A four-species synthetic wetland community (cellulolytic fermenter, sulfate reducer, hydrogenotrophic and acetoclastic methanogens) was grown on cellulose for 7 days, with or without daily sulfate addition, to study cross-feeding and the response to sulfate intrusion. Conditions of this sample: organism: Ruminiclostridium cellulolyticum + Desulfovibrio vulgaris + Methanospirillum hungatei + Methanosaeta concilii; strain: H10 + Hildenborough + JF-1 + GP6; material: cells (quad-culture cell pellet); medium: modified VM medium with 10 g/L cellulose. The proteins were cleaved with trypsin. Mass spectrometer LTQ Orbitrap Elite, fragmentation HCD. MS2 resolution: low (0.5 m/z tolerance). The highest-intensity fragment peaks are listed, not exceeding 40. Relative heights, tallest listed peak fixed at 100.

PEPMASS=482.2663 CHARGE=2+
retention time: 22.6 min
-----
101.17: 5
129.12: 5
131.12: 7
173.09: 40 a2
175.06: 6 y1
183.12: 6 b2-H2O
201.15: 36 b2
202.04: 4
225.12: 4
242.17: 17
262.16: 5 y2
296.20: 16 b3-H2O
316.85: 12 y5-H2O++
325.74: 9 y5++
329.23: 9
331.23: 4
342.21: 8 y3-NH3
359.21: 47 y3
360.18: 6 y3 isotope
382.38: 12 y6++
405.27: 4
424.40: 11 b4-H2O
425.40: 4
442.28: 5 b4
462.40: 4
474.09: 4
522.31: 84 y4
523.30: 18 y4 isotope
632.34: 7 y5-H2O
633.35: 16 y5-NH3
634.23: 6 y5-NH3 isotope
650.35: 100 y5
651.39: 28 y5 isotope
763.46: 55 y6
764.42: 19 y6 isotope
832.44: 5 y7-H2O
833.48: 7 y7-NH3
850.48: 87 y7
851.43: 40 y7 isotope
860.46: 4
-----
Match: ISIQYPSR
Estimated confidence: very high, 99%
PTMs: none; Molecular formula: C43H70N12O13; Monoisotopic mass: 962.5185 Da; Error: -0.5 ppm; Bond coverage: 7 of 7; Protein match: GHMP kinase N-terminal domain-containing protein (Ccel_1041, B8I9E3); Location: 31-38; Observed mass: 962.518 Da